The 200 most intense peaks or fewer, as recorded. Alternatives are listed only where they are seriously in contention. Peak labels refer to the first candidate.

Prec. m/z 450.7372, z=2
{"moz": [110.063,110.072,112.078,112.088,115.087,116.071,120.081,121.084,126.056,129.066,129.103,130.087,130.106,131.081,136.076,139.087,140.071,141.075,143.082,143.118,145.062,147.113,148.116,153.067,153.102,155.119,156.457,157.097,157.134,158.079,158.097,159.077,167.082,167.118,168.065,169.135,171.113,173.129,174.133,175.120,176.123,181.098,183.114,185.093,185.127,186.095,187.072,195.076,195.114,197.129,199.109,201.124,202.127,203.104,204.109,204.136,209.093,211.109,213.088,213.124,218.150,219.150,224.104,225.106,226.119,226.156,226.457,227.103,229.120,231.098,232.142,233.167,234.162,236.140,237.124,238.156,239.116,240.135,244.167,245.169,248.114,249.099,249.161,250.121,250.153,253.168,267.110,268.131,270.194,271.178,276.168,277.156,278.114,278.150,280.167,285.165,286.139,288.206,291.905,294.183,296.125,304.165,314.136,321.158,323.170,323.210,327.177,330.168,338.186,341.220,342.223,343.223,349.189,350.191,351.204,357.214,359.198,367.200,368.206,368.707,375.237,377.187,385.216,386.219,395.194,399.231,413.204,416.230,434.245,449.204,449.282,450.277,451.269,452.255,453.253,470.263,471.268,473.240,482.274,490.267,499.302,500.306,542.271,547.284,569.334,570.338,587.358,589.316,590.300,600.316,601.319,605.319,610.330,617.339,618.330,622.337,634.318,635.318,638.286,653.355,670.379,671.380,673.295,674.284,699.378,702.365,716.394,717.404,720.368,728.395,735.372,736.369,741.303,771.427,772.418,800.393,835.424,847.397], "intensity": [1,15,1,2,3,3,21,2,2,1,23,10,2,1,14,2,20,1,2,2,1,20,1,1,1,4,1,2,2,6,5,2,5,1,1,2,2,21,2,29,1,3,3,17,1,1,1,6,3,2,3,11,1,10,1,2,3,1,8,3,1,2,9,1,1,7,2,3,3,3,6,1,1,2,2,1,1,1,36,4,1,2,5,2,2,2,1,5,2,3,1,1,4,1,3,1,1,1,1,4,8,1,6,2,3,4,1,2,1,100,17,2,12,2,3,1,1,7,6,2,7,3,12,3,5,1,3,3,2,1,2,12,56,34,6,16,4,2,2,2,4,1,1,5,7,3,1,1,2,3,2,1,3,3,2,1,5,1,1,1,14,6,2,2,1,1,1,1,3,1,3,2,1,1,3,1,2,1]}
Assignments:
m/z 147.113: y1
m/z 244.167: y2
m/z 341.220: y3
m/z 470.263: y4
m/z 569.334: y5
m/z 670.379: y6
m/z 771.427: y7
m/z 231.098: b2
m/z 129.103: y1-H2O
m/z 130.087: y1-NH3
m/z 226.156: y2-H2O
m/z 323.210: y3-H2O
m/z 452.255: y4-H2O
m/z 653.355: y6-NH3
m/z 327.177: y6-NH3^2+
m/z 213.088: b2-H2O
m/z 314.136: b3-H2O
m/z 413.204: b4-H2O
m/z 203.104: a2
m/z 330.168: TVE internal
m/z 130.106: y1-H2O isotope
m/z 148.116: y1 isotope
m/z 204.109: a2 isotope
m/z 245.169: y2 isotope
m/z 342.223: y3 isotope
m/z 343.223: y3 2nd isotope
m/z 471.268: y4 isotope
m/z 570.338: y5 isotope
m/z 671.380: y6 isotope
Best match: ETTVEPPK (high, 99%)
PTMs: none
Elemental formula: C39H65N9O15
Theoretical neutral mass: 899.4600 Da
Mass error: -0.2 ppm
Intensity explained: 38%
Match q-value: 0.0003
Order not fixed by the main ion series: none

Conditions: Protease for the digest: trypsin. The data were collected using HCD fragmentation.